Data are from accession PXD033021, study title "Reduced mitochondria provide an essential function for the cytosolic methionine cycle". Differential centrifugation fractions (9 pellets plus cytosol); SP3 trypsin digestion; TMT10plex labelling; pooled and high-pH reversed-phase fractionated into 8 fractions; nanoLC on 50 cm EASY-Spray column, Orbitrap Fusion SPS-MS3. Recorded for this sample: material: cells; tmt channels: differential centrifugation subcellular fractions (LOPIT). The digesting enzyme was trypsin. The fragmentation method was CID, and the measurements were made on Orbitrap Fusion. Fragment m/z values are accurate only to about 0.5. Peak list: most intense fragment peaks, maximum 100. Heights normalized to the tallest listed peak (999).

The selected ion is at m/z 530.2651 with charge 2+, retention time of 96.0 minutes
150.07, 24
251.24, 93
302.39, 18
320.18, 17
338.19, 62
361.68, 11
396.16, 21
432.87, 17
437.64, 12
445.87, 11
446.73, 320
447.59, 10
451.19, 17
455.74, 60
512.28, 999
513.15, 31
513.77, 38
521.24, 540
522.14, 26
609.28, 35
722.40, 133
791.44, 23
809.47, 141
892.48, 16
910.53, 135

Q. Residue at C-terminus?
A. Methionine (M)

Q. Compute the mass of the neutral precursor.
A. 1058.516 Da = 2 × (m/z − 1.00728).

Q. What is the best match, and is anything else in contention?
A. {"[TMT6plex]-SEYLSTM": "99%"}

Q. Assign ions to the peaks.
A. 150.07 -> y1; 251.24 -> y2; 320.18 -> y3-H2O; 338.19 -> y3; 521.24 -> prec-H2O++; 609.28 -> b3; 722.40 -> b4; 791.44 -> b5-H2O; 809.47 -> b5; 892.48 -> b6-H2O; 910.53 -> b6

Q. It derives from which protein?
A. Isocitrate dehydrogenase [NADP] (PAPYR_1538, A0ABQ8USP9), residues 390 to 396.